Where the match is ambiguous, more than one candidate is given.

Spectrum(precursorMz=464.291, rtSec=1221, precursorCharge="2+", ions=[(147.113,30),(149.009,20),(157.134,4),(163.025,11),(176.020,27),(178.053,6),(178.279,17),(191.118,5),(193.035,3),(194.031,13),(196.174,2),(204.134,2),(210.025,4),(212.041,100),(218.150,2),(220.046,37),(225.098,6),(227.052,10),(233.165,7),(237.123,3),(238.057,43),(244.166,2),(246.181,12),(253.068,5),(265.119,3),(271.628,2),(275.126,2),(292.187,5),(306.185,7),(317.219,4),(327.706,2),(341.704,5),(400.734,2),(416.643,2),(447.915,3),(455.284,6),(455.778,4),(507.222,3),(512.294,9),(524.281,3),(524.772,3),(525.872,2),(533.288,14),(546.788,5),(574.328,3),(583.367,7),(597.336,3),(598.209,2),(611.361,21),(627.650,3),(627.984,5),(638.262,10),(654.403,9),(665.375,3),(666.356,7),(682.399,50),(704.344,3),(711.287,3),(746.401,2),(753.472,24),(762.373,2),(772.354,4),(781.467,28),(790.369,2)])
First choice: QRLNVAVK
Match probability: 0.80
Measured neutral mass: 926.567 Da
Assignments:
y1	147.113
y2	246.181
b5^2+	306.185
y3	317.219
b6^2+	341.704
parent-H2O^2+	455.284
parent-NH3^2+	455.778
b4	512.294
a5	583.367
b5	611.361
a6	654.403
b6-NH3	665.375
b6	682.399
a7	753.472
b7	781.467

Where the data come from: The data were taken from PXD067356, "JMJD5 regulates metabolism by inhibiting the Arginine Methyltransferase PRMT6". The study's record names Homo sapiens and Mus musculus. The sample: genotype: JMJD5 wild type. Digest: trypsin. Recorded with HCD fragmentation (instrument: Orbitrap Fusion Lumos).